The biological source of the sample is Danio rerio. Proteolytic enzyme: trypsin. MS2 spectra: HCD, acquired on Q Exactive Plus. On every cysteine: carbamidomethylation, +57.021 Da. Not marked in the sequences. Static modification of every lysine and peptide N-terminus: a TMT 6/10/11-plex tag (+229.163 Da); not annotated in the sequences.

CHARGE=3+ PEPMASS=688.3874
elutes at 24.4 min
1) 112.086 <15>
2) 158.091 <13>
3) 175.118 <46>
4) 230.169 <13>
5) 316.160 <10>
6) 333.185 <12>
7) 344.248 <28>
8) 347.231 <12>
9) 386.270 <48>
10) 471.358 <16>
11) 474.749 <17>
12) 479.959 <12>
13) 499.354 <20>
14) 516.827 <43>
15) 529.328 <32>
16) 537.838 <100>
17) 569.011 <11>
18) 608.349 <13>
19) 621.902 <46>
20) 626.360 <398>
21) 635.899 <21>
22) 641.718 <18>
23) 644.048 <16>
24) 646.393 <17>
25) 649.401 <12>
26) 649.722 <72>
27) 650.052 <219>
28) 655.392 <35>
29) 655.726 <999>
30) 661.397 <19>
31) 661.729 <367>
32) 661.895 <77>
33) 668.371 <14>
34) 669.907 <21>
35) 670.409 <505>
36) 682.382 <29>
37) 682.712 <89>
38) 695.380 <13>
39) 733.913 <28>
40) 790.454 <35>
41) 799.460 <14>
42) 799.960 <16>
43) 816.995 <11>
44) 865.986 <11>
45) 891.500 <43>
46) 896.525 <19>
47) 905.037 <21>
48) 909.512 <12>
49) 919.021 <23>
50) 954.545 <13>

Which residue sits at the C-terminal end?
Residue: arginine (R).

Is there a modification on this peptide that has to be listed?
Reportable modification: yes; phosphorylation on S10.

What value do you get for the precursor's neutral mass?
Take the m/z, subtract 1.00728, multiply what remains by 3, and you get 2062.140 Da.

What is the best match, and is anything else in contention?
RLPPPQRPVS[Phospho]PPVASR, probability 0.99

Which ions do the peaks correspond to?
imm. R-NH3 = 112.086; y1-NH3 = 158.091; y1 = 175.118; intact tag = 230.169; y3-NH3 = 316.160; y3 = 333.185; b4²⁺ = 347.231; b1 = 386.270; a2 = 471.358; b2 = 499.354; b7-NH3²⁺ = 529.328; b7²⁺ = 537.838; y6-H2O = 608.349; y6 = 626.360; b9²⁺ = 635.899; precursor-H3PO4³⁺ = 655.726; b10-H3PO4²⁺ = 670.409; precursor-H2O³⁺ = 682.382; precursor-NH3³⁺ = 682.712; y7-H3PO4 = 695.380; y14-H3PO4²⁺ = 733.913; y15-H3PO4²⁺ = 790.454; b13-H3PO4²⁺ = 816.995; b13²⁺ = 865.986; y9-H3PO4 = 891.500

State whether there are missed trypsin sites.
Missed cleavages: 1; C-terminal to R1.

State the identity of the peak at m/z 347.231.
At m/z 347.231: b4²⁺, corresponding to the first 4 residues (RLPP), charge 2+.